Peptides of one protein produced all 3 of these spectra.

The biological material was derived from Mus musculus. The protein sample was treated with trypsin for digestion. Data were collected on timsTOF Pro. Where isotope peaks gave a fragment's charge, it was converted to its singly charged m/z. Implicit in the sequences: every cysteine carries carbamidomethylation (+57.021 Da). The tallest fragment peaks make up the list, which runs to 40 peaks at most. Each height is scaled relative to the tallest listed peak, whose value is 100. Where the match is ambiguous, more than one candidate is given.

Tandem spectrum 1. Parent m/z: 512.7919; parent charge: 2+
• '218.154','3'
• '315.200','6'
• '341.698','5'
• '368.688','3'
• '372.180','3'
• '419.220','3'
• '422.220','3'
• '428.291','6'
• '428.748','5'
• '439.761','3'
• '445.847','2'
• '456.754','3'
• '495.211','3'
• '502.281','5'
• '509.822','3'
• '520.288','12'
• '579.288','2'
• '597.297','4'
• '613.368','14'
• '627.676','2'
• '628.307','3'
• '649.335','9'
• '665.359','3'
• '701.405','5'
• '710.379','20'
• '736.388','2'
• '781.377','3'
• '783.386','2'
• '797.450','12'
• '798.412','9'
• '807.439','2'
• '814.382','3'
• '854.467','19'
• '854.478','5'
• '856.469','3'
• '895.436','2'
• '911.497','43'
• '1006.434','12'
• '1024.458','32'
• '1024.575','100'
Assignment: IGGPSGQLPAK
Posterior probability: 99%
Labelled peaks: 1024.575 precursor | 911.497 y10 | 710.379 b8 | 613.368 y6 | 797.450 y8 | 428.291 y4 | 315.200 y3 | 854.478 y9 | 341.698 y7-H2O^2+ | 597.297 b7 | 218.154 y2 | 419.220 y9-NH3^2+ | 807.439 b9 | 579.288 b7-H2O

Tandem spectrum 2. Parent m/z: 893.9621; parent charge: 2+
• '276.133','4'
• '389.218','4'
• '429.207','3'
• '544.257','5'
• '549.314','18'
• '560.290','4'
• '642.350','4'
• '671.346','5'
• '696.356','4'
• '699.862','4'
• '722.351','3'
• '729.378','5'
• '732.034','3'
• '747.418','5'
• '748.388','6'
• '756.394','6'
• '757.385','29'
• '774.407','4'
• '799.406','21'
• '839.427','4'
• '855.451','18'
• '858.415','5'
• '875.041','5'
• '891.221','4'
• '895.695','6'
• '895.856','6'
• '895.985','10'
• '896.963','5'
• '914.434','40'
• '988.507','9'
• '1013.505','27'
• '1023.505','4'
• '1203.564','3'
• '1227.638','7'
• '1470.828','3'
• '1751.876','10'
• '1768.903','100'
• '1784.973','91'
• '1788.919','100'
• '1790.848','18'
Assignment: QFLGNK(+86.04)VDSYGGFLR
Posterior probability: 90%
Labelled peaks: 914.434 y8 | 757.385 b6-NH3 | 1013.505 y9 | 799.406 y7 | 549.314 y5 | 988.507 b8 | 1227.638 y10 | 756.394 y13^2+ | 671.346 y11^2+ | 774.407 b6 | 389.218 b3 | 699.862 y12^2+ | 276.133 b2 | 560.290 b5 | 429.207 b4-NH3

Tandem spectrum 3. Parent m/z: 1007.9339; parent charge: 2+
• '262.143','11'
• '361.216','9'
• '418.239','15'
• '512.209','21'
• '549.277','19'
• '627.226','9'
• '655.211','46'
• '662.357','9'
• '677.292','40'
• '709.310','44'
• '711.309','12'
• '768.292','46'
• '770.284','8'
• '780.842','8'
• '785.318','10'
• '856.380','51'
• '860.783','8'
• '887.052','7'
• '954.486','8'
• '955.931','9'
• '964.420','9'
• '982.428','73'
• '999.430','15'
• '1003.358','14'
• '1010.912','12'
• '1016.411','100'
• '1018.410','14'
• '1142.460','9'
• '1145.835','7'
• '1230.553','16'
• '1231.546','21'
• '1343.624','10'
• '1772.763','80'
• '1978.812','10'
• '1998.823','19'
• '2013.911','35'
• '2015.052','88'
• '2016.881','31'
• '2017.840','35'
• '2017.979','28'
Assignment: QNPDGCLK(+86.04)CFCMGVSR
Posterior probability: 90%
Labelled peaks: 1016.411 y8 | 1772.763 y14 | 982.428 b8-NH3 | 856.380 y7 | 768.292 b7-NH3 | 655.211 b6-NH3 | 709.310 y6 | 1231.546 y9 iso1 | 512.209 b5 | 549.277 y5 | 1230.553 y9 | 418.239 y4 | 999.430 precursor-NH3^2+ | 785.318 b7 | 1343.624 y10 | 1142.460 b9-NH3 | 361.216 y3 | 780.842 y12^2+

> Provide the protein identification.
Basement membrane-specific heparan sulfate proteoglycan core protein (Hspg2, Q05793).